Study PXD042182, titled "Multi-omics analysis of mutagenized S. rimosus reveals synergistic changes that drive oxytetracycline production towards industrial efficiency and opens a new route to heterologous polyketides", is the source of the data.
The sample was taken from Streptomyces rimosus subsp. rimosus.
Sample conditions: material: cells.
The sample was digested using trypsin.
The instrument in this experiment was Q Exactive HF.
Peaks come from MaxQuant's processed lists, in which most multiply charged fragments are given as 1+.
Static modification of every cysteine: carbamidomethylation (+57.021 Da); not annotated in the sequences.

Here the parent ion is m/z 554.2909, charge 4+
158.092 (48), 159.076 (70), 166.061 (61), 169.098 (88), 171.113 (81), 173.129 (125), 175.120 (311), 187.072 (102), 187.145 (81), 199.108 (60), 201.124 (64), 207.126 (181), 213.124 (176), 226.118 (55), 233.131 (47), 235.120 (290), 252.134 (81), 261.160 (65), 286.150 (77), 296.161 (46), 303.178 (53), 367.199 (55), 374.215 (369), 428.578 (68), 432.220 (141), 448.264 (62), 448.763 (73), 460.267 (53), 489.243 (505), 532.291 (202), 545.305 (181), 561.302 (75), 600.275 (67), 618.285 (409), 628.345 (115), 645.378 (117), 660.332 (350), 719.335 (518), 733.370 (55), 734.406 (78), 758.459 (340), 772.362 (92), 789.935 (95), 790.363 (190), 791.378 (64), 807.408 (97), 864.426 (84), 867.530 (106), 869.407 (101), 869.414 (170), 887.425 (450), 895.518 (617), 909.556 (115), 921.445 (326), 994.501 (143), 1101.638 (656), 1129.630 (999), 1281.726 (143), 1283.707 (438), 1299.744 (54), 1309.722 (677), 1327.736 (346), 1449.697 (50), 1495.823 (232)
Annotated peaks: 175.120 -> y1; 303.178 -> y2; 374.215 -> y3; 489.243 -> y4; 618.285 -> y5; 719.335 -> y6; 887.425 -> y8; 532.291 -> b4; 645.378 -> b5; 758.459 -> b6; 895.518 -> b7; 448.264 -> b7^2+; 1129.630 -> b9; 1327.736 -> b11; 1495.823 -> b13; 158.092 -> y1-NH3; 286.150 -> y2-NH3; 600.275 -> y5-H2O; 772.362 -> y7-H2O; 869.414 -> y8-H2O; 628.345 -> b5-NH3; 1309.722 -> b11-H2O; 789.935 -> b14-H2O^2+; 1101.638 -> a9; 1299.744 -> a11; 159.076 -> int DA-CO; 169.098 -> int PA; 171.113 -> int PT-CO; 187.072 -> int DA; 199.108 -> int PT; 207.126 -> int HP-CO; 235.120 -> int HP; 296.161 -> int PTP; 367.199 -> int PTPA
Proposed peptides: {"FRLDLIHPHPTPATEDAQR": "99%"}
Theoretical neutral mass: 2213.1341 Da; Mass error: +0.2 ppm; Precursor neutral mass: 2213.134 Da; Residues the ladder does not order: F1-D4, P8-H9, P10-T11, P12-A13